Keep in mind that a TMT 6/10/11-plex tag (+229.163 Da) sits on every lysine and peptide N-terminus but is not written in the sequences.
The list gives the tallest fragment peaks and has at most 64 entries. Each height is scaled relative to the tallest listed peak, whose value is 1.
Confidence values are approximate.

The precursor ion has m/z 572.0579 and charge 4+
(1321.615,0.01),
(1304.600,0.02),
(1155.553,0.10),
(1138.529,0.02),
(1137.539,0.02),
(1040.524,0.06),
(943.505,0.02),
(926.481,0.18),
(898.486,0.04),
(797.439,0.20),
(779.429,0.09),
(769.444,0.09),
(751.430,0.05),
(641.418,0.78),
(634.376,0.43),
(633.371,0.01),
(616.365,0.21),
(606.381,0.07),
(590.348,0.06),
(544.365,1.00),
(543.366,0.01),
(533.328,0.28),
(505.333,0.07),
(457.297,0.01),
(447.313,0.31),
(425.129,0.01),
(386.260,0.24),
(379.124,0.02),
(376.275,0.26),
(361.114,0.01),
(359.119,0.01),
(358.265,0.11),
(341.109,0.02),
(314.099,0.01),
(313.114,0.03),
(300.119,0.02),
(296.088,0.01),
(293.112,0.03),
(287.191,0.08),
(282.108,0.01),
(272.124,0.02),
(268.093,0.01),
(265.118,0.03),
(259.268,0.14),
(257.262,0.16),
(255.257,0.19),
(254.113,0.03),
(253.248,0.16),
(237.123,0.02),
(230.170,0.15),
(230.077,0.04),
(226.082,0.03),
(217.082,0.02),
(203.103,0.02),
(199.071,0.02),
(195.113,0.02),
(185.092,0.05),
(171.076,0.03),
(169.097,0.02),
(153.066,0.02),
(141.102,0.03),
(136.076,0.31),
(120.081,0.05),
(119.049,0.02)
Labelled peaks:
376.275 y1
447.313 y2
544.365 y3
641.418 y4
287.191 b1
386.260 b2
533.328 b3
634.376 b4
797.439 b5
926.481 b6
1040.524 b7
1155.553 b8
616.365 b4-H2O
779.429 b5-H2O
1137.539 b8-H2O
1138.529 b8-NH3
358.265 a2
505.333 a3
606.381 a4
769.444 a5
898.486 a6
141.102 PA-CO internal
169.097 PA internal
185.092 TT-H2O internal
195.113 PP internal
199.071 DT-H2O internal
203.103 TT internal
217.082 DT internal
230.077 ND internal
237.123 TY-CO internal
265.118 TY internal
293.112 YE internal
341.109 END-H2O internal
359.119 END internal
120.081 immonium F
136.076 immonium Y
230.170 tag ion
Proposed sequence: GVFTYENDTTSTVPPAK (confidence 99%)
Modifications: only the fixed ones
Molecular formula: C97[13C]8H163N21[15N]2O33
Calculated mass: 2284.1993 Da
Matched intensity: 83%
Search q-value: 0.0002
Measured neutral mass: 2284.202 Da
Order not fixed by the main ion series: T9-V13

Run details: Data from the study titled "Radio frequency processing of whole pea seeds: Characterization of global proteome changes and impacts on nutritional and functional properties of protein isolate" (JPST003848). Organism(s): Lathyrus oleraceus subsp. oleraceus. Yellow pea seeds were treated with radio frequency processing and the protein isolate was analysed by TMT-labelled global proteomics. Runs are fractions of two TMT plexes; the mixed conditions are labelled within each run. Experimental condition: material: seed protein isolate. Protein cleavage by trypsin. MS/MS acquired on Q Exactive.